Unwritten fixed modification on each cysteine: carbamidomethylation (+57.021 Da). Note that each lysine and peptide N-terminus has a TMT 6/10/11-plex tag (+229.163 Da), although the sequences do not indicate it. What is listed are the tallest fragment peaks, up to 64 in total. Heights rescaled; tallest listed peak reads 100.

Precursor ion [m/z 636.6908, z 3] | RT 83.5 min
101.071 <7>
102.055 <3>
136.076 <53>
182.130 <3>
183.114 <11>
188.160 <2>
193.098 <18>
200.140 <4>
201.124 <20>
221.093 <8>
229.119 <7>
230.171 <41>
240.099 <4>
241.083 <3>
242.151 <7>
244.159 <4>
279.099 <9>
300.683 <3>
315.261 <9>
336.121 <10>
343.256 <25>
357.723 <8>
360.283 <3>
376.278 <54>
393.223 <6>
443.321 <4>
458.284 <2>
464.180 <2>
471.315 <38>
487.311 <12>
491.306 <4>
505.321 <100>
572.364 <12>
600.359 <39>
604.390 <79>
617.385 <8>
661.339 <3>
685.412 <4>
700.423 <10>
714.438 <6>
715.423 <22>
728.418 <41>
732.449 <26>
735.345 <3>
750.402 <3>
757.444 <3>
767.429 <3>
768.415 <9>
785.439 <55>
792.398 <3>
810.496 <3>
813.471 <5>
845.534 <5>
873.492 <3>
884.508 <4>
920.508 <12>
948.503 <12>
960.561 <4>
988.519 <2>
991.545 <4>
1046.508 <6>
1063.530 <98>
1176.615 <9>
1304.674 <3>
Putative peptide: LQEQGYDLQVEK [0.99]
Modified residues: only the fixed ones
Theoretical neutral mass: 1907.0406 Da
Intensity explained: 91%
Cleavages seen: 11 of 11
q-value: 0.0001
From protein: ATPase AAA-2 domain protein (Dhaf_0389, B8G1T3)
Precursor neutral mass: 1907.051 Da
Order not fixed by the main ion series: none
Peak annotations:
101.071 <7> imm Q
102.055 <3> imm E
136.076 <53> imm Y
182.130 <3> n/a
183.114 <11> n/a
188.160 <2> n/a
193.098 <18> internal-GY-CO
200.140 <4> n/a
201.124 <20> internal-DL-CO
221.093 <8> internal-GY
229.119 <7> internal-DL
230.171 <41> whole tag
240.099 <4> n/a
241.083 <3> n/a
242.151 <7> internal-LQ
244.159 <4> y2-H2O²⁺
279.099 <9> internal-YD
300.683 <3> n/a
315.261 <9> a1
336.121 <10> internal-GYD
343.256 <25> b1
357.723 <8> y4-H2O²⁺
360.283 <3> n/a
376.278 <54> y1
393.223 <6> n/a
443.321 <4> a2
458.284 <2> n/a
464.180 <2> internal-QGYD
471.315 <38> b2
487.311 <12> y2-H2O
491.306 <4> n/a
505.321 <100> y2
572.364 <12> a3
600.359 <39> b3
604.390 <79> y3
617.385 <8> n/a
661.339 <3> n/a
685.412 <4> n/a
700.423 <10> a4
714.438 <6> y4-H2O
715.423 <22> y4-NH3
728.418 <41> b4
732.449 <26> y4
735.345 <3> n/a
750.402 <3> n/a
757.444 <3> a5
767.429 <3> b5-H2O
768.415 <9> b5-NH3
785.439 <55> b5
792.398 <3> n/a
810.496 <3> n/a
813.471 <5> n/a
845.534 <5> y5
873.492 <3> n/a
884.508 <4> n/a
920.508 <12> a6
948.503 <12> b6
960.561 <4> y6
988.519 <2> n/a
991.545 <4> n/a
1046.508 <6> b7-NH3
1063.530 <98> b7
1176.615 <9> b8
1304.674 <3> b9

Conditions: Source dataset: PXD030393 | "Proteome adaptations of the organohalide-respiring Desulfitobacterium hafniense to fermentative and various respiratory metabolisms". The sample under study is from Desulfitobacterium hafniense DCB-2. Sample details: strain: DCB-2; material: cells; extract: OFF-Gel peptide fraction; fraction: 01. Digestion: trypsin. Instrument: Orbitrap Fusion Lumos; fragmentation: HCD.